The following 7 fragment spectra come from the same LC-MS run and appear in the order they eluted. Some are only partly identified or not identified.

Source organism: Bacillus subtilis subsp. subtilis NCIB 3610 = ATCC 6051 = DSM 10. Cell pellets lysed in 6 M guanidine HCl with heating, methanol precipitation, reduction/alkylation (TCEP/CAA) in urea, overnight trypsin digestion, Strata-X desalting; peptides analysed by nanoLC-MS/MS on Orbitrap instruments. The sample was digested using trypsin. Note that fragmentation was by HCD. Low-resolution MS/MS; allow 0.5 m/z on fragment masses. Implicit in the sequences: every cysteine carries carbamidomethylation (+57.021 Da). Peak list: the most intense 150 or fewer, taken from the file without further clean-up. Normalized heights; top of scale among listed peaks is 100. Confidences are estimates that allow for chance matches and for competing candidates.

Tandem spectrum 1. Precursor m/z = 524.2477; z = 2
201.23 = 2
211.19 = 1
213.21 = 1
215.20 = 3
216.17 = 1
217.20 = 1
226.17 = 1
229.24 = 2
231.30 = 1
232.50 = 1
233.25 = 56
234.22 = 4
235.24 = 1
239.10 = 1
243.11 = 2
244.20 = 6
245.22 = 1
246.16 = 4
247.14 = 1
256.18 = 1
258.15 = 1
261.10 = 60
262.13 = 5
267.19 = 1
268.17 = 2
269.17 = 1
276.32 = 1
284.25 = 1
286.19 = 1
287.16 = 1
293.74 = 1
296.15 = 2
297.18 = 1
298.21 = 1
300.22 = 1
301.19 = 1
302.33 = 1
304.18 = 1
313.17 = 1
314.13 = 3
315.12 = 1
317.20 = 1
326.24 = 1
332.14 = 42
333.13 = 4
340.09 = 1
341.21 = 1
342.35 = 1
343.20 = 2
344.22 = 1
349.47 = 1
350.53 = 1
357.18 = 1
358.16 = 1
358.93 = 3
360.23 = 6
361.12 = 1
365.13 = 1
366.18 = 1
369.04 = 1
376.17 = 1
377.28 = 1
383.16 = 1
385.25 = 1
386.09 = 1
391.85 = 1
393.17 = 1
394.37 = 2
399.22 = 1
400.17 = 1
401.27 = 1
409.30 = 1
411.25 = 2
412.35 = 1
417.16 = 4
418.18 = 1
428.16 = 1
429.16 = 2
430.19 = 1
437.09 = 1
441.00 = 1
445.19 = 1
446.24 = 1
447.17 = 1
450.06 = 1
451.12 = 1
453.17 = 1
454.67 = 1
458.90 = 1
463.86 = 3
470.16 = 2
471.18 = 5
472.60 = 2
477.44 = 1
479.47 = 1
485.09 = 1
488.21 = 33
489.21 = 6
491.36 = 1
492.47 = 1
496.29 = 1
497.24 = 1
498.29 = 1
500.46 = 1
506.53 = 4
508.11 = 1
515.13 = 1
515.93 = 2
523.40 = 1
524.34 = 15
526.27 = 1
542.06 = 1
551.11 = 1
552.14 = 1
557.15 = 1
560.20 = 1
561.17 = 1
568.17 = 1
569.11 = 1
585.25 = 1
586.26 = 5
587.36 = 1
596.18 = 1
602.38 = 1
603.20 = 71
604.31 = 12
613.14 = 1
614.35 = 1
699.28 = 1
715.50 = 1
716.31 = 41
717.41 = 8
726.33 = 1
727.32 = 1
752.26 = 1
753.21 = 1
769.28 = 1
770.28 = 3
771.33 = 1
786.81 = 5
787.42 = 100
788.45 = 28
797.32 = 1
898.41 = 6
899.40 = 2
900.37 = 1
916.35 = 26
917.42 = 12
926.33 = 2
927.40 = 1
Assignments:
246.16	y2
360.23	y3
488.21	y4
603.20	y5
716.31	y6
358.93	y6(2+)
787.42	y7
916.35	y8
261.10	b2
332.14	b3
343.20	y3-17
471.18	y4-17
586.26	y5-17
770.28	y7-17
898.41	y8-18
314.13	b3-18
233.25	a2
417.16	a4
361.12	y3+i
489.21	y4+i
587.36	y5-17+i
604.31	y5+i
717.41	y6+i
771.33	y7-17+i
788.45	y7+i
917.42	y8+i
Rank 1: MEAIDQNAR (prob. 99%)
Monoisotopic mass: 1046.4815 Da; Explained intensity: 80%; Cleavages seen: 7 of 8

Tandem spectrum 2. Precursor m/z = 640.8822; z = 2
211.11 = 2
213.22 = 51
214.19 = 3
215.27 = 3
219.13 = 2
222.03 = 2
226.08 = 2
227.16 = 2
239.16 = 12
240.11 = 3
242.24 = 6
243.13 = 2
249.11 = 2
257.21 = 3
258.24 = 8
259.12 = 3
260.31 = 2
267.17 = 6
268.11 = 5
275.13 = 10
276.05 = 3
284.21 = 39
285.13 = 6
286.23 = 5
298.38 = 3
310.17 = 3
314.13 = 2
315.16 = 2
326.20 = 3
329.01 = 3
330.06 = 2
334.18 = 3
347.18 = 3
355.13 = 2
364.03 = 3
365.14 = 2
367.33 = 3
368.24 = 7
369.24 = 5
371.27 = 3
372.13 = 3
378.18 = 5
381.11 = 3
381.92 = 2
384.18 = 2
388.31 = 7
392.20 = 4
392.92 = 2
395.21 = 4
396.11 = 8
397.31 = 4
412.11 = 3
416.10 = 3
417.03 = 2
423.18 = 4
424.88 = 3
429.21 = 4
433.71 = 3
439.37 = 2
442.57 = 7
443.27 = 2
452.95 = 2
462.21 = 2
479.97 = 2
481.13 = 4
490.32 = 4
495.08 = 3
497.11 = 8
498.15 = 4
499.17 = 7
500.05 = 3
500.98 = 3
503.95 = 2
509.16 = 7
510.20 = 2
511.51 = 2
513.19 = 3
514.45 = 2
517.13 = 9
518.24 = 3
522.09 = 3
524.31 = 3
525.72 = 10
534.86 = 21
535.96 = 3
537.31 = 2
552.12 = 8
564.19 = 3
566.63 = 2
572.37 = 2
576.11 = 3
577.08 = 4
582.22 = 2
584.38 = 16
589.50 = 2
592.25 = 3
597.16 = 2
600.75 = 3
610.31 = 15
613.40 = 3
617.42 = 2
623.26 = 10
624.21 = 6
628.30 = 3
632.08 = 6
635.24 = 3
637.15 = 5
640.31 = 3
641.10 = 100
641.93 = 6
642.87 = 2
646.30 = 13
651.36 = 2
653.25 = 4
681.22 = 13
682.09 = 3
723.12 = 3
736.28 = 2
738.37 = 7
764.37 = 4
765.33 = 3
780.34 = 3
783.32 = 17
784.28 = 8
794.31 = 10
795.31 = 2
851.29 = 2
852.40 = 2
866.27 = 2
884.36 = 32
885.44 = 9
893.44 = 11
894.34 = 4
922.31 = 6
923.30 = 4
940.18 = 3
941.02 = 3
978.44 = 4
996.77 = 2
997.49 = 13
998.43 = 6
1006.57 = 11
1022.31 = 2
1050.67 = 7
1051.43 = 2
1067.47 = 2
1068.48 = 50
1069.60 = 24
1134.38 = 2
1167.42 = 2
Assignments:
275.13	y2
388.31	y3
517.13	y4
646.30	y5
783.32	y6
392.20	y6(2+)
884.36	y7
997.49	y8
1068.48	y9
534.86	y9(2+)
584.38	y10(2+)
213.22	b2
284.21	b3
635.24	b6
764.37	b7
893.44	b8
1006.57	b9
628.30	y5-18
632.08	p-18(2+)
518.24	y4+i
784.28	y6+i
885.44	y7+i
894.34	b8+i
998.43	y8+i
1069.60	y9+i
Rank 1: IVALTHEELKK (prob. 99%)
Monoisotopic mass: 1279.7500 Da; Explained intensity: 40%; Cleavages seen: 9 of 10

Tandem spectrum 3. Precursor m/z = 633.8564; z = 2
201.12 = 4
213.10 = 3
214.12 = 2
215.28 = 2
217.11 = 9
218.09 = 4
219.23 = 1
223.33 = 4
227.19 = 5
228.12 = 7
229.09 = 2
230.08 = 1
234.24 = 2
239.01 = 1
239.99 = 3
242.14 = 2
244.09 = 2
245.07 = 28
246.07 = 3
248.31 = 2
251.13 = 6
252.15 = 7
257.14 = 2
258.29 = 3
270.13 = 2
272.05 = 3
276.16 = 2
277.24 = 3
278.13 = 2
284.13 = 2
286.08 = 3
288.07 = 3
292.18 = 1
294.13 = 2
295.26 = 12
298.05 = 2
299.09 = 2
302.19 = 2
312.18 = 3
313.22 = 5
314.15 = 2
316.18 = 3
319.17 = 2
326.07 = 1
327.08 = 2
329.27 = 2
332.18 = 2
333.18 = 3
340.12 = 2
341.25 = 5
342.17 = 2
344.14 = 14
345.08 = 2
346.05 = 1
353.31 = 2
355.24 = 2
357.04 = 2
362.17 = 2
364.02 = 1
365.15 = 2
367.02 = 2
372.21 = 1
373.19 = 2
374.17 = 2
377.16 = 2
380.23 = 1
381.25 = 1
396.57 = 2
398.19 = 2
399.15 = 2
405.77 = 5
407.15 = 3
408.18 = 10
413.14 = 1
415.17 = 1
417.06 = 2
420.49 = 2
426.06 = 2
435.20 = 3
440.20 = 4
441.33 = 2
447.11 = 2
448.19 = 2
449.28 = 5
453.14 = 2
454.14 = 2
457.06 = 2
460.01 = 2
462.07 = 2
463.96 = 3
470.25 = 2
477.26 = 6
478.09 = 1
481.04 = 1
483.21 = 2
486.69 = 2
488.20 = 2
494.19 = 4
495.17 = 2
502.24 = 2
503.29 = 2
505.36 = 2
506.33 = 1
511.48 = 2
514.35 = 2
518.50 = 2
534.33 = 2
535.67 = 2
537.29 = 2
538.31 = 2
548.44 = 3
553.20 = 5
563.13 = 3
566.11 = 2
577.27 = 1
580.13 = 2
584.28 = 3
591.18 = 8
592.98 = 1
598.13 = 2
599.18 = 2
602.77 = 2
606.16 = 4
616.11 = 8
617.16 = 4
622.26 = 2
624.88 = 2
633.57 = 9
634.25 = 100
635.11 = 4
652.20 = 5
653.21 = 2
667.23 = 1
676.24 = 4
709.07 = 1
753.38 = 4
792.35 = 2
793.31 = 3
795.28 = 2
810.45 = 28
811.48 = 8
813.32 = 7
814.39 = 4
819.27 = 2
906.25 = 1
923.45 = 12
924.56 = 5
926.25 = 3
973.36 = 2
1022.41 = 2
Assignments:
248.31	y2
319.17	y3
563.13	y5
676.24	y6
813.32	y7
463.96	y8(2+)
584.28	y11(2+)
228.12	b3
341.25	b4
591.18	b6
313.22	a4
814.39	y7+i
Rank 1: VAGLIHLDEATK (prob. 90%)
Monoisotopic mass: 1265.6980 Da; Explained intensity: 9%; Cleavages seen: 8 of 11

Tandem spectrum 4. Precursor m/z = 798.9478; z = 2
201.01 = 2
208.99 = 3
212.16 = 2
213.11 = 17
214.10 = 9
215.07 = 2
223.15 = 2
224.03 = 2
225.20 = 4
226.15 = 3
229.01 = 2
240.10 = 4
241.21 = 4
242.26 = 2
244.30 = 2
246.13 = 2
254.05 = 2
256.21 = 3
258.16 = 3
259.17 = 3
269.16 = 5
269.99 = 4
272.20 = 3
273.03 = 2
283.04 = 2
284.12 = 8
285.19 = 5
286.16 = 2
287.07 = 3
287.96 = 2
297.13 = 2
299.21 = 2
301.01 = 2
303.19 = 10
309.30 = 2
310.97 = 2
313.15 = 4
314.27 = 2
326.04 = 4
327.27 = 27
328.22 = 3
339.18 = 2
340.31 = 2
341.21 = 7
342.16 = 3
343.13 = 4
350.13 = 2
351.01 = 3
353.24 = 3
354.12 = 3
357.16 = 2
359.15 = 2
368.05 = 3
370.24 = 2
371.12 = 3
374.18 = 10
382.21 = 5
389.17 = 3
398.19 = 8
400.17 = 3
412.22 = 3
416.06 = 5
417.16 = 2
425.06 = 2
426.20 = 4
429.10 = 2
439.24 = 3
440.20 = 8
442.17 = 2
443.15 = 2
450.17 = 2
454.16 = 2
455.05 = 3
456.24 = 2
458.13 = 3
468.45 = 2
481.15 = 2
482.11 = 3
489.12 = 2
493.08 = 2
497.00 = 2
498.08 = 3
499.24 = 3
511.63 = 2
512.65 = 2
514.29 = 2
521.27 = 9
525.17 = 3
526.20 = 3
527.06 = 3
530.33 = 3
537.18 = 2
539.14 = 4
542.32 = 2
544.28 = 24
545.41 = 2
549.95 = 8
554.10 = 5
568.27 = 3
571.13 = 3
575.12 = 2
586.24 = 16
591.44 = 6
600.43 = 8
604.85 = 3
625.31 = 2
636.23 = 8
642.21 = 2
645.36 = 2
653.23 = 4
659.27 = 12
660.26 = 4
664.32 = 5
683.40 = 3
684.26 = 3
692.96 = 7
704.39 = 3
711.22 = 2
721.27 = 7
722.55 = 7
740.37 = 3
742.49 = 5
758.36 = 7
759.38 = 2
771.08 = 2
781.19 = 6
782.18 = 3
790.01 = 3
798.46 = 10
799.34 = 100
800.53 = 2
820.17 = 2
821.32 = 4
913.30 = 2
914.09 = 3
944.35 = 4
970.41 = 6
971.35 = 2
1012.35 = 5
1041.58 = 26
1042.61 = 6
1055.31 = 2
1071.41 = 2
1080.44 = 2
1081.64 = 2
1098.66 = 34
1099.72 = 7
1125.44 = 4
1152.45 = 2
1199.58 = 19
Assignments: none made
Rank 1: no reliable match

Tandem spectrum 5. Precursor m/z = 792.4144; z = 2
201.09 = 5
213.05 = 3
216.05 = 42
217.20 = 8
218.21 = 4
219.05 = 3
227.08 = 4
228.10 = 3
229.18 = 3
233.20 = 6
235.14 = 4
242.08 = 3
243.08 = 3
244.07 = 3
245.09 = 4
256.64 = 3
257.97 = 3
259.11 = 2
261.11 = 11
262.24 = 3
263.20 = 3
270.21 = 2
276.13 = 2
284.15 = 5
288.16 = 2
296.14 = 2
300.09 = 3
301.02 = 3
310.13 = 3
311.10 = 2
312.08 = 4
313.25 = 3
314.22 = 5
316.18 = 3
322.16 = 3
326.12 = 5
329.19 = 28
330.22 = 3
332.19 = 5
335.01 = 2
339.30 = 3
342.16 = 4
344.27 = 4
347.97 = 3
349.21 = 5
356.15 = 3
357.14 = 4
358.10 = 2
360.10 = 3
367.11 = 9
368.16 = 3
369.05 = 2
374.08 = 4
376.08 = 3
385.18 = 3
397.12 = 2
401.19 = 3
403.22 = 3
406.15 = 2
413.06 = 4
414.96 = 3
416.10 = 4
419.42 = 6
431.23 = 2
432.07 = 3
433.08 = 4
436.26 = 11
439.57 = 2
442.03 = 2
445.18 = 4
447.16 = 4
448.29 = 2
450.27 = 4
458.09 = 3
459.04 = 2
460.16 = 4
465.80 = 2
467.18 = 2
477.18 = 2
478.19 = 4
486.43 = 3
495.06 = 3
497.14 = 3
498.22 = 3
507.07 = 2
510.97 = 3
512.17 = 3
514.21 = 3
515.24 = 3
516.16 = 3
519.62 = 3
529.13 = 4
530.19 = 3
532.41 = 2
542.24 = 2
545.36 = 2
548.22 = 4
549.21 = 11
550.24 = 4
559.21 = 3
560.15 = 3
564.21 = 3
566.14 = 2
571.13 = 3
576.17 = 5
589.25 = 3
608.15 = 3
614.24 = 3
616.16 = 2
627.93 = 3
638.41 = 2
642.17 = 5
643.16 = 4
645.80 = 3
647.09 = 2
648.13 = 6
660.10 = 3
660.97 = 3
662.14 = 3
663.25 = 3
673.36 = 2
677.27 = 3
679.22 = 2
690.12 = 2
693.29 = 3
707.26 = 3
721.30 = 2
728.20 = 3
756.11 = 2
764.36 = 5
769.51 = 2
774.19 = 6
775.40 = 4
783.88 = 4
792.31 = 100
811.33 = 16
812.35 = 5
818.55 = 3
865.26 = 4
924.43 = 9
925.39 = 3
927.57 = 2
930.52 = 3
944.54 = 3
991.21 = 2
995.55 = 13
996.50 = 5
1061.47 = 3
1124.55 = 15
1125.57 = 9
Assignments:
349.21	y3
436.26	y4
549.21	y5
811.33	y7
924.43	y8
995.55	y9
1124.55	y10
216.05	b2
329.19	b3
460.16	b4
589.25	b5
201.09	y2-17
312.08	b3-17
571.13	b5-18
642.17	b6-18
550.24	y5+i
812.35	y7+i
925.39	y8+i
996.50	y9+i
1125.57	y10+i
Rank 1: TNLMEAIYVLSMAK (prob. 99%)
Monoisotopic mass: 1582.8099 Da; Explained intensity: 28%; Cleavages seen: 9 of 13

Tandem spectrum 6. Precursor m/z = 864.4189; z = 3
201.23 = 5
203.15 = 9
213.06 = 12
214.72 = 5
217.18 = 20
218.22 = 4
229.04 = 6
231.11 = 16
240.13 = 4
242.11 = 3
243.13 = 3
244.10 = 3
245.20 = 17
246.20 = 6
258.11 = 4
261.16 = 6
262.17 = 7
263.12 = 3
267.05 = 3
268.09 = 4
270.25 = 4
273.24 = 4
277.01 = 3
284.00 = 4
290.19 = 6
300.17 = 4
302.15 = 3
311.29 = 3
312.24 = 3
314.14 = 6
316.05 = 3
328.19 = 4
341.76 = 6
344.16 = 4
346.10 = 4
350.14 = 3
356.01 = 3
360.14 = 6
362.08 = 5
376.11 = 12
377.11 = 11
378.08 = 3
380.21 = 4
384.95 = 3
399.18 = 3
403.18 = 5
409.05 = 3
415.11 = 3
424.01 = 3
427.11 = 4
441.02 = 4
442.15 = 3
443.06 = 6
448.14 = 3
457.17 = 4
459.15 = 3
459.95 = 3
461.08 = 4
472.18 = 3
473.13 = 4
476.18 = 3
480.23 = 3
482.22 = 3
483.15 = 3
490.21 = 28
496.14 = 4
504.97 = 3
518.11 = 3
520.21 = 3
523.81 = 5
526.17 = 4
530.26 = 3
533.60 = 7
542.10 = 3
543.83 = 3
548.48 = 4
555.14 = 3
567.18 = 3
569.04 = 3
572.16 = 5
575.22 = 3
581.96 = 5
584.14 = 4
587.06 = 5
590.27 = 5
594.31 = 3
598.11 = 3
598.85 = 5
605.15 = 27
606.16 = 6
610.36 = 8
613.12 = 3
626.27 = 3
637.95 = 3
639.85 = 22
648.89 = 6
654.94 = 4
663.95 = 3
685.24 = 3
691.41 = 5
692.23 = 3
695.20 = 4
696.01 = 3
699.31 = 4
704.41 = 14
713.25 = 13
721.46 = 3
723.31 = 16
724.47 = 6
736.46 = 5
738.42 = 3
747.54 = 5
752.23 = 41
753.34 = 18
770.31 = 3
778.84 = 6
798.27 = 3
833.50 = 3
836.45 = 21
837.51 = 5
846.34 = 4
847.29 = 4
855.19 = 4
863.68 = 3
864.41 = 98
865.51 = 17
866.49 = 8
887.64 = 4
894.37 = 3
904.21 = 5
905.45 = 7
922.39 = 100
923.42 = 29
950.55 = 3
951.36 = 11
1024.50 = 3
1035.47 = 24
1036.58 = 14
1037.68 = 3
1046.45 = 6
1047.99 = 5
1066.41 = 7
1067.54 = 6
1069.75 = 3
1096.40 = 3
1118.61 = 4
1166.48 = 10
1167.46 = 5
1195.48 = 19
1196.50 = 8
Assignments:
403.18	y3
490.21	y4
605.15	y5
752.23	y6
922.39	y8
1035.47	y9
1166.48	y10
231.11	b2
344.16	b3
610.36	b5
723.31	b6
836.45	b7
951.36	b8
1066.41	b9
1195.48	b10
713.25	b12(2+)
213.06	b2-18
704.41	b12-18(2+)
203.15	a2
639.85	b11-18(2+) or y11-17(2+)
606.16	y5+i
724.47	b6+i
753.34	y6+i
837.51	b7+i
923.42	y8+i
1036.58	y9+i
1196.50	b10+i
Rank 1: VMLEHLIDDETEMIGLFDSIDR (prob. 99%)
Monoisotopic mass: 2590.2295 Da; Explained intensity: 44%; Cleavages seen: 15 of 21

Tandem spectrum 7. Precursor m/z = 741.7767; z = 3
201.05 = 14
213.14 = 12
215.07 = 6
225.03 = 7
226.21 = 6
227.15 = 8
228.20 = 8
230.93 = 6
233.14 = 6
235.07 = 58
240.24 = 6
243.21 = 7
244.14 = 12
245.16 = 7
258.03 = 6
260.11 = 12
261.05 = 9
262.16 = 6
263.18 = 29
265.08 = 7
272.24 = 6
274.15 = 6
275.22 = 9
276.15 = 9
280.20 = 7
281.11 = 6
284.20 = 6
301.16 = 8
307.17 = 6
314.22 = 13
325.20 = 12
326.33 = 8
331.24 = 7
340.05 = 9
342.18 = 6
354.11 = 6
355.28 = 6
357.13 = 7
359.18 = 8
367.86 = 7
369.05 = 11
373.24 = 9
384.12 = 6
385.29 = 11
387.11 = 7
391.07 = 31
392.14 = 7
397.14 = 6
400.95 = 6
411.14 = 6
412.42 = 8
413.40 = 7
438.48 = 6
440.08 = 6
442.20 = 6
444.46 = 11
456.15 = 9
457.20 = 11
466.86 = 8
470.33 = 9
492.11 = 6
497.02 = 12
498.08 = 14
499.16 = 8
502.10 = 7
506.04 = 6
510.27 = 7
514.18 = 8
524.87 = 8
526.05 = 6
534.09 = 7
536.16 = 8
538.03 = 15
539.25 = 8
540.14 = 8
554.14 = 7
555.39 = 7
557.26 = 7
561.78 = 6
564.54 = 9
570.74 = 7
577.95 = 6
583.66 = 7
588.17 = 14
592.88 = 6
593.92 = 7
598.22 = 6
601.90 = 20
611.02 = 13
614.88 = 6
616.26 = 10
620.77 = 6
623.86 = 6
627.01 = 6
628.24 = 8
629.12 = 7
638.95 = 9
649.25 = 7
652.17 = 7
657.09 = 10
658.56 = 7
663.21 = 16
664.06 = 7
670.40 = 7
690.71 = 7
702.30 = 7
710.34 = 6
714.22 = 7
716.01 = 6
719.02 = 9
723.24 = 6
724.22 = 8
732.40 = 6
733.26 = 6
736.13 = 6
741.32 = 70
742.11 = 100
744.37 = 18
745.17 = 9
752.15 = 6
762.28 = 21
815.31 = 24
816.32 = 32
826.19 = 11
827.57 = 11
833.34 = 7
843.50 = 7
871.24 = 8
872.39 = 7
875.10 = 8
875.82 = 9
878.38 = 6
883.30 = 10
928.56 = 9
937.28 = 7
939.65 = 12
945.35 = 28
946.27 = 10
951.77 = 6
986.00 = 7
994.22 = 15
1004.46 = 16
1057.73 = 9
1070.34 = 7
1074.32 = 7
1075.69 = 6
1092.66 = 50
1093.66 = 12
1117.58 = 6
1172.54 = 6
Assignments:
275.22	y2
744.37	y7
815.31	y8
928.56	y9
325.20	b3
Rank 1: KPVPFQELLNEIASLLGVKK (prob. 90%)
Monoisotopic mass: 2222.3038 Da; Explained intensity: 5%; Cleavages seen: 5 of 19